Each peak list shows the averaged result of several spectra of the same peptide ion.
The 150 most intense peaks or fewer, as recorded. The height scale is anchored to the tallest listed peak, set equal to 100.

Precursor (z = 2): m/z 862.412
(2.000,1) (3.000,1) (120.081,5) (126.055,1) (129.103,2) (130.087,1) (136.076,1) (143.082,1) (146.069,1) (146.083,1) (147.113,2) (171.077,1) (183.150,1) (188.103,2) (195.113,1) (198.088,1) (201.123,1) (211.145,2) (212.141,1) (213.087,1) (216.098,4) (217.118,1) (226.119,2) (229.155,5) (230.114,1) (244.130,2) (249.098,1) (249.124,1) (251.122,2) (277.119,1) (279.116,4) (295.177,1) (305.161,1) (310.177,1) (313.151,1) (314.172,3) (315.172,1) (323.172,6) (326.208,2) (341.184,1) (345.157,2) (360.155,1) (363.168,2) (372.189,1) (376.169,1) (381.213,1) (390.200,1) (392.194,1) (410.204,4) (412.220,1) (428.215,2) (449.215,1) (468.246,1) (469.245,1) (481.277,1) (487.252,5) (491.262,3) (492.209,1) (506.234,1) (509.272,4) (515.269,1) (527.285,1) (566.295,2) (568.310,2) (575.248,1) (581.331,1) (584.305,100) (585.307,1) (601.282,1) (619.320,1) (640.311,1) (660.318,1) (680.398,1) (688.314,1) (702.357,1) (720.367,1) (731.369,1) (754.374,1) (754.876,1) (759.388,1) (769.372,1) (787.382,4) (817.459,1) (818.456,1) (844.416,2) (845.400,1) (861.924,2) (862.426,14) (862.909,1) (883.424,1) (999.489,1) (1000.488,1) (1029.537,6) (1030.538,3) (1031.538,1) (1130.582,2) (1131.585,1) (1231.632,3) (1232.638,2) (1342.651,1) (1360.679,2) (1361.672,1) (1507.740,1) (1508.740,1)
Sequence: N[+0.9840]TFETTPDHVLSAYK
Certainty: 0.90
Molecular formula: C77H114N18O27; Share of listed intensity explained: 16%; Species: Escherichia coli; Residues whose order the peaks leave open: N1-T2, P7-D8
Ions assigned:
  120.08 imm(F)
  129.10 y1-H2O
  130.09 y1-NH3
  136.08 imm(Y)
  147.11 y1
  310.18 y2
  381.21 y3
  468.25 y4
  469.25 y4 isotope
  515.27 y9^2
  581.33 y5
  680.40 y6
  754.37 y13^2
  754.88 y13^2 isotope
  817.46 y7
  818.46 y7 isotope
  1029.54 y9
  1030.54 y9 isotope
  1031.54 y9 2nd isotope
  1130.58 y10
  1131.59 y10 isotope
  1231.63 y11
  1232.64 y11 isotope
  1360.68 y12
  1361.67 y12 isotope
  1507.74 y13
  1508.74 y13 isotope

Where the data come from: Species of origin: Escherichia coli. Fragmentation by HCD.